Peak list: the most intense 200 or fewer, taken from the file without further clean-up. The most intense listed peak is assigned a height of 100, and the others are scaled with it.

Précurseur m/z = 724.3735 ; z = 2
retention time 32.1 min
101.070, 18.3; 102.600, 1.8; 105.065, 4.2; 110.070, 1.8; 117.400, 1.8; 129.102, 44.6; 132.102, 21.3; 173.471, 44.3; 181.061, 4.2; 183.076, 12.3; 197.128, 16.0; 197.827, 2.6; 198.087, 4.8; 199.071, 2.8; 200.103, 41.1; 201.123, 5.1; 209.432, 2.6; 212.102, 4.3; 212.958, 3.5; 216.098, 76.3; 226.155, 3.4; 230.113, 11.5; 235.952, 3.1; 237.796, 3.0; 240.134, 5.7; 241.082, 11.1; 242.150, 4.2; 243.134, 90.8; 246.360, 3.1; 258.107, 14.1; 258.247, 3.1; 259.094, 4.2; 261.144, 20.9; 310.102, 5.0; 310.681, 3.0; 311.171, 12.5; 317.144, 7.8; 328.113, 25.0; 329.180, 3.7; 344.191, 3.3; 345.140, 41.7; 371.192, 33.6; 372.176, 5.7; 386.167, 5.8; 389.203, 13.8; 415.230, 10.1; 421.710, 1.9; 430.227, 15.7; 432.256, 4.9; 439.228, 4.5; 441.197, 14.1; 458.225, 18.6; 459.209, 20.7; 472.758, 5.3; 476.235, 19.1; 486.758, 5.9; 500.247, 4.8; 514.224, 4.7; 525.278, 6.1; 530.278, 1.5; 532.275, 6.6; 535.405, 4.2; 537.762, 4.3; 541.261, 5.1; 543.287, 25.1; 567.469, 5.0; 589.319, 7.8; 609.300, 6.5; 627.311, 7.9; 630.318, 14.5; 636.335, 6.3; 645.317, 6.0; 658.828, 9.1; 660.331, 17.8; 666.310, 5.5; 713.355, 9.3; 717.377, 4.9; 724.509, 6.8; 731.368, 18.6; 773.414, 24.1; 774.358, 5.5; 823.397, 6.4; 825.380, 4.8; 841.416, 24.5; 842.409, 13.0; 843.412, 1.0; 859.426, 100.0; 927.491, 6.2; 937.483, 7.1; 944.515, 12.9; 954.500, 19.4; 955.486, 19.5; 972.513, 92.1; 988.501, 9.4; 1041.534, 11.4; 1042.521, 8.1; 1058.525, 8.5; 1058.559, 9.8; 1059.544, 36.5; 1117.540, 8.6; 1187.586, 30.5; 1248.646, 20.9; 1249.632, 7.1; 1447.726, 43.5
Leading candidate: AQKSQSTQISQEL (prob. 0.99)
Elemental formula: C59H102N18O24; Calculated mass: 1446.7314 Da; Intensity explained: 66%; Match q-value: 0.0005; From protein: Low affinity immunoglobulin epsilon Fc receptor (FCER2, P06734); Protein's organism: Homo sapiens; Observed mass: 1446.732 Da; Order not shown by the fragments: A1-Q2, K3-S4
Annotated peaks:
y1 132.10
y2 261.14
y3 389.20
y4 476.24
y5 589.32
y6 717.38
y11 1248.65
b2 200.10
b4 415.23
b5 543.29
b6 630.32
b7 731.37
b8 859.43
b9 972.51
b9(2+) 486.76
b10 1059.54
b10(2+) 530.28
b12(2+) 658.83
y2-18 243.13
y3-18 371.19
y3-17 372.18
y4-18 458.23
y4-17 459.21
b2-17 183.08
b3-17 311.17
b5-18 525.28
b7-18 713.36
b8-18 841.42
b9-18 954.50
b9-17 955.49
b10-18 1041.53
b10-17 1042.52
a9 944.52
internal-SQ-18 198.09
internal-IS 201.12
internal-TQ-18 212.10
internal-SQ 216.10
internal-TQ 230.11
internal-QI 242.15
internal-QE 258.11
internal-QST 317.14
internal-QIS 329.18
internal-QKS 344.19
internal-SQE 345.14
internal-STQI 430.23
immonium Q 101.07

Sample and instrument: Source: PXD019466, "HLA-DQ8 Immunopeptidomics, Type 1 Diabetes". This one is from Homo sapiens. Peptides presented by HLA-DQ8 were immunopurified from one EBV-transformed B lymphoblastoid cell line to identify linear, spliced and modified peptides. The design is a single sample split into HPLC fractions, with no comparison between conditions. Experimental condition: material: B lymphoblastoid cells (EBV-transformed), HLA-DQ8 immunopurified peptides; extract: anti-HLA-DQ immunoaffinity, acid elution. These peptides were analyzed without prior protease digestion. Acquisition was done on Orbitrap Fusion.